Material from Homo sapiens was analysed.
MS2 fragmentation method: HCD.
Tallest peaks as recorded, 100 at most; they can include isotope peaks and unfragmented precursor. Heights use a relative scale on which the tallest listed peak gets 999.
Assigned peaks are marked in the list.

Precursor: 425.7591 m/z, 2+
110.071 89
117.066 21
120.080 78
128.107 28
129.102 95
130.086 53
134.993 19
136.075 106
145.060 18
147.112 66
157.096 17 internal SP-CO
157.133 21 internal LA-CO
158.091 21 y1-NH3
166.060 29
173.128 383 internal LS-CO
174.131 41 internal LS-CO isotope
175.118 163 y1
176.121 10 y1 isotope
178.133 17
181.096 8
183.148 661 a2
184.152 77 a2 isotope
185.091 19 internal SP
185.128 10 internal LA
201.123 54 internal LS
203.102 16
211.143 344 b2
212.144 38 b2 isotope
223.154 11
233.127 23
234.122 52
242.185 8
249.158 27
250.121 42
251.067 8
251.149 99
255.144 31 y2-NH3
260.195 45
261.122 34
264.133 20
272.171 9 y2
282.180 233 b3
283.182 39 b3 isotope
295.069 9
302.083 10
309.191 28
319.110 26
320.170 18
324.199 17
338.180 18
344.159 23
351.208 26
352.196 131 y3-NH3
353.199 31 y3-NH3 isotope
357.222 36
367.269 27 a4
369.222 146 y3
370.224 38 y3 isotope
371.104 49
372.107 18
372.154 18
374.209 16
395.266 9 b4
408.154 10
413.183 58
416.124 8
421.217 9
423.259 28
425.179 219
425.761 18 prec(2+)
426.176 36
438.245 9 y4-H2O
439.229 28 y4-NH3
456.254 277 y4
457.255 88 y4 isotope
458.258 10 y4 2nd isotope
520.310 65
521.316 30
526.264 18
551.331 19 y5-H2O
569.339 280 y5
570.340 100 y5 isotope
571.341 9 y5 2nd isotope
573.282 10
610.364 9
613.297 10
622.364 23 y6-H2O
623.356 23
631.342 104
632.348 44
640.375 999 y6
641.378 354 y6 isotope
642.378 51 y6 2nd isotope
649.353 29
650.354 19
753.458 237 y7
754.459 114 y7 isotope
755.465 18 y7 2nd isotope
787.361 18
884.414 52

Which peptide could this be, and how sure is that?
- PLALSPPR (confidence 99%)